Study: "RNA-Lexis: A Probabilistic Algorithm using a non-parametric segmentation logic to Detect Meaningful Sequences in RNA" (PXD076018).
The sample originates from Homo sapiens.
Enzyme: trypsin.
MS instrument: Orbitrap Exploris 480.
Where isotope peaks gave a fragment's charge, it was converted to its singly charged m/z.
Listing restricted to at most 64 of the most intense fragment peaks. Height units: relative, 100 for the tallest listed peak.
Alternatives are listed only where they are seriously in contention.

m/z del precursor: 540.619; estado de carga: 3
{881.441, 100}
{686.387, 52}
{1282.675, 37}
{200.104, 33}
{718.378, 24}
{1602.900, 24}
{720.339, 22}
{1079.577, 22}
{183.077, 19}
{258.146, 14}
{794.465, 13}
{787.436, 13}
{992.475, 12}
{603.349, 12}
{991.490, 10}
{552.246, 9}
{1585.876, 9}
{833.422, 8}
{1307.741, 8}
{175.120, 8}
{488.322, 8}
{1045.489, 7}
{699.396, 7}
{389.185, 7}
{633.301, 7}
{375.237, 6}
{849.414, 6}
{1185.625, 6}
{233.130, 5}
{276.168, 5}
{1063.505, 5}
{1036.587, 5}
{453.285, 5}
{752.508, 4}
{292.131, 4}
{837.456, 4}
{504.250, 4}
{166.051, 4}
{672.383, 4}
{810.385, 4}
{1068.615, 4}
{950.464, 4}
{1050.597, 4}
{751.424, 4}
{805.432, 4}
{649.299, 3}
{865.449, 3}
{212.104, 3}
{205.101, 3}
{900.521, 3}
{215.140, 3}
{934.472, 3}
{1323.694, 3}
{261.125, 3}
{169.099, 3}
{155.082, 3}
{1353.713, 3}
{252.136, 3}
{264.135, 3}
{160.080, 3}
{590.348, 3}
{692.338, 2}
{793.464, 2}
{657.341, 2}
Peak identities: {"a2": 233.130, "b2": 261.125, "b3": 389.185, "b4": 552.246, "b5": 649.299, "y5": 686.387, "b6": 720.339, "y6": 787.436, "a7": 805.432, "b7": 833.422, "y7": 900.521, "b8": 934.472, "y9-18": 1050.597, "y9": 1068.615}
Peptide matches:
1. PYQYPALTPEQK[Carbamidomethyl]K	0.50
2. PYQYPALTPE[Carbamidomethyl]QKK	0.15
3. PYQYPALTPEQKK[Carbamidomethyl]	0.05
These differ only in where the modification sits.